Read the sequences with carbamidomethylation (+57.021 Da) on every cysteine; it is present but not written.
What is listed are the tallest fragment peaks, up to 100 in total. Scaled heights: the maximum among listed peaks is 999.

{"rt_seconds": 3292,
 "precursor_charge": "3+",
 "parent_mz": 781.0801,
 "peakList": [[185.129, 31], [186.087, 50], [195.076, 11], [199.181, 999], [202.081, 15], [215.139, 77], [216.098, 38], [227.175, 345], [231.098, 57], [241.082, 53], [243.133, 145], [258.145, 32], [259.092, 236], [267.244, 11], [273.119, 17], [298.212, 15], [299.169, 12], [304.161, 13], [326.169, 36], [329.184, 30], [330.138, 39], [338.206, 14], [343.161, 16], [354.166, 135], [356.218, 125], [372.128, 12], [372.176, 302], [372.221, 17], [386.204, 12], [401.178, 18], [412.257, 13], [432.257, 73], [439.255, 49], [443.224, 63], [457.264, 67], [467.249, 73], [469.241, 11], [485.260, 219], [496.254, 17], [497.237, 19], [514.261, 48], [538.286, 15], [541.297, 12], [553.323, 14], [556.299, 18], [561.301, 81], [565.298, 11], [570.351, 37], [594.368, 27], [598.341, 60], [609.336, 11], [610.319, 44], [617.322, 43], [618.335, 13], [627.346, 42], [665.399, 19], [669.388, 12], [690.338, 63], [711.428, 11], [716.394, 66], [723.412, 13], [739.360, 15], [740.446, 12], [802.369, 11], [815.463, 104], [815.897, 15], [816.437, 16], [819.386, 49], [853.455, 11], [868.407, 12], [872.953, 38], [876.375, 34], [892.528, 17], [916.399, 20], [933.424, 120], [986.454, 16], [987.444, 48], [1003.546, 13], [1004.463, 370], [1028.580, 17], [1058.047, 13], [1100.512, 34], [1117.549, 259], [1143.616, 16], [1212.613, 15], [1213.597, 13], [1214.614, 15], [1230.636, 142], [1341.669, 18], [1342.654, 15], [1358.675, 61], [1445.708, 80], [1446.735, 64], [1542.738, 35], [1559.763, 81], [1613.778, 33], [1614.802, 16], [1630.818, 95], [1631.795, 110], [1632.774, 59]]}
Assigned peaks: int. IA at 185.13, int. AN at 186.09, a2 at 199.18, int. NS at 202.08, int. IE-CO at 215.14, int. SQ at 216.10, b2 at 227.18, int. EE-CO at 231.10, int. EE-H2O at 241.08, int. IE at 243.13, y2-H2O at 258.15, int. EE at 259.09, int. ANS at 273.12, int. LIA at 298.21, int. IAN at 299.17, int. SQL at 329.18, int. NSQ at 330.14, b3-H2O at 338.21, int. IEE-H2O at 354.17, b3 at 356.22, int. IEE at 372.18, int. IANS at 386.20, int. ANSQ at 401.18, int. LIAN at 412.26, y3 at 432.26, int. NSQL at 443.22, a4 at 457.26, b4-H2O at 467.25, b4 at 485.26, y4 at 561.30, a5 at 570.35, b5 at 598.34, y5 at 690.34, b6 at 711.43, y6-NH3 at 802.37, y14 2+ at 815.90, y6 at 819.39, y7-NH3 at 916.40, y7 at 933.42, y8-H2O at 986.45, y8-NH3 at 987.44, y8 at 1004.46, y18 2+ at 1058.05, y9-NH3 at 1100.51, y9 at 1117.55, y10-H2O at 1212.61, y10-NH3 at 1213.60, y10-NH3 isotope at 1214.61, y10 at 1230.64, y11-NH3 at 1341.67, y11-NH3 isotope at 1342.65, y11 at 1358.68, y12 at 1445.71, y12 isotope at 1446.74, y13-NH3 at 1542.74, y13 at 1559.76, y14-NH3 at 1613.78, y14-NH3 isotope at 1614.80, y14 at 1630.82, y14 isotope at 1631.80, y14 2nd isotope at 1632.77
Candidate sequences:
- LIEELIANSQLIANEEEREK (confident)
Elemental formula: C100H169N27O37 | Precursor mass error: +0.5 ppm | Share of listed intensity explained: 85% | Bonds covered: 16 of 19 | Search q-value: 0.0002 | Neutral mass: 2340.218 Da | Order not shown by the fragments: R18-K20

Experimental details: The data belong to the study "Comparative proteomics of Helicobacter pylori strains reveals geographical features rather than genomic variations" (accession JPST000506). Sample conditions: organism: Helicobacter pylori. The protein sample was treated with trypsin for digestion.